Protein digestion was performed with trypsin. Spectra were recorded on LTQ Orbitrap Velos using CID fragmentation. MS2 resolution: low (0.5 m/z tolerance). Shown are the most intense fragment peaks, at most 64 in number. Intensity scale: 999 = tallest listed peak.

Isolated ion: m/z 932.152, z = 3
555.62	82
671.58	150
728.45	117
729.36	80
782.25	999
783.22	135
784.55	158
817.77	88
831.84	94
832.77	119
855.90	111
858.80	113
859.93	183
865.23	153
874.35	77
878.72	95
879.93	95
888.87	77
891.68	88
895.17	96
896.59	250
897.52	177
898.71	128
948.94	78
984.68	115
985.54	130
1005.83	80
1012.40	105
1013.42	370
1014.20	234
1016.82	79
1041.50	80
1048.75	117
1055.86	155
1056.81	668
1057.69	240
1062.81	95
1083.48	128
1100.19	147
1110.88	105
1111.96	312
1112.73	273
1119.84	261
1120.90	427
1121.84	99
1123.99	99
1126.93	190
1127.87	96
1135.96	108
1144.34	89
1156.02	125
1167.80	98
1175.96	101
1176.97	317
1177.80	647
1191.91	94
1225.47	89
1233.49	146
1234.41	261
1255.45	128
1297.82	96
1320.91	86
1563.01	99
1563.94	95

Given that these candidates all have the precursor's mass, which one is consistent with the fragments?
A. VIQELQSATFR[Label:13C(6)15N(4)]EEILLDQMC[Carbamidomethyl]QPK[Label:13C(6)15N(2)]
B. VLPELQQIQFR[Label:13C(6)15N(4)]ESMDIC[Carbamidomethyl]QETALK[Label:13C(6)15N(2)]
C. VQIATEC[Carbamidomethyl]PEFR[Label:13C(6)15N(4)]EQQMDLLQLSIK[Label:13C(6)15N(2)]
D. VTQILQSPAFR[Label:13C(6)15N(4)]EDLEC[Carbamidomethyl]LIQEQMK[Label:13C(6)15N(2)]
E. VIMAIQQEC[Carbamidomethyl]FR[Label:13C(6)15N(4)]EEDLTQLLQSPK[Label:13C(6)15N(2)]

D fits best.

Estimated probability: 0.99
Labelled peaks: 1056.81: y17^2, 1120.90: y18^2, 1013.42: y16^2, 1176.97: y19^2, 1126.93: b19^2, 784.55: y6, 671.58: y5, 1255.45: b21^2, 855.90: y13^2, 1297.82: y21^2, 1062.81: b18^2, 1320.91: b22^2, 555.62: b5